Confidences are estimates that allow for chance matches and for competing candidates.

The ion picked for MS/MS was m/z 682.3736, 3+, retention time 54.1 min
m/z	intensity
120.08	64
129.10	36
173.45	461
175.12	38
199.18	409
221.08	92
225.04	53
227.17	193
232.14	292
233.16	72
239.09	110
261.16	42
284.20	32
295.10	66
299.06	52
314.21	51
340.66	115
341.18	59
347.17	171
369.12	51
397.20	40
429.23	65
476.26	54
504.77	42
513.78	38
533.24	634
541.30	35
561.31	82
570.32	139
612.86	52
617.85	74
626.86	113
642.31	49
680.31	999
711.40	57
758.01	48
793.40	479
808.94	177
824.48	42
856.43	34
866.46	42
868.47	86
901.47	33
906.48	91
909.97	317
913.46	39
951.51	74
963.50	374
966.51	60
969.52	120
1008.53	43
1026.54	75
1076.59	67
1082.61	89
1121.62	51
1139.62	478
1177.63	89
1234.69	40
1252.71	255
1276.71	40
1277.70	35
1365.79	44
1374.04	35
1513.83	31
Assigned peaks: 175.12 y1 +R, 232.14 y2 +G, 347.17 y3 +D, 533.24 y4 +W, 680.31 y5 +F, 340.66 y5^2, 793.40 y6 +L, 397.20 y6^2, 906.48 y7 +L, 963.50 y8 +G, 1076.59 y9 +I, 1177.63 y10 +T, 808.94 y14^2, 866.46 y15^2 +D, 909.97 y16^2 +S, 966.51 y17^2 +L, 227.17 b2 +LL, 314.21 b3 +S, 429.23 b4 +D, 868.47 b8, 969.52 b9 +T, 1082.61 b10 +I, 1139.62 b11 +G, 570.32 b11^2, 1252.71 b12 +L, 626.86 b12^2, 1365.79 b13 +L, 951.51 b9-18, 476.26 b9-18^2, 1121.62 b11-18, 561.31 b11-18^2, 1234.69 b12-18, 617.85 b12-18^2, 199.18 a2, 233.16 internal LF-28, 261.16 internal LF, 284.20 internal IGL, 341.18 internal PDK, 541.30 internal PDKVT, 120.08 immonium F
Peptide call: LLSDPDKVTIGLLFWDGR (0.99)
PTMs: none
Chemical formula: C95H149N23O27
Calculated mass: 2044.0993 Da
Matched intensity: 81%
Cleavages seen: 14 of 17
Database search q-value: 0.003
Observed mass: 2044.099 Da
Residues whose order the peaks leave open: P5-V8

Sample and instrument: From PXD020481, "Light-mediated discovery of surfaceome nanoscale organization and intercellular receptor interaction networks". Recorded for this sample: organism: Homo sapiens; material: purified holo-transferrin coupled to thiorhodamine singlet oxygen generator; biocytin-hydrazide: none; method: nanoLC reversed phase C18, Orbitrap Fusion Lumos, data-dependent acquisition. Cleaved with trypsin. Dissociation method: HCD.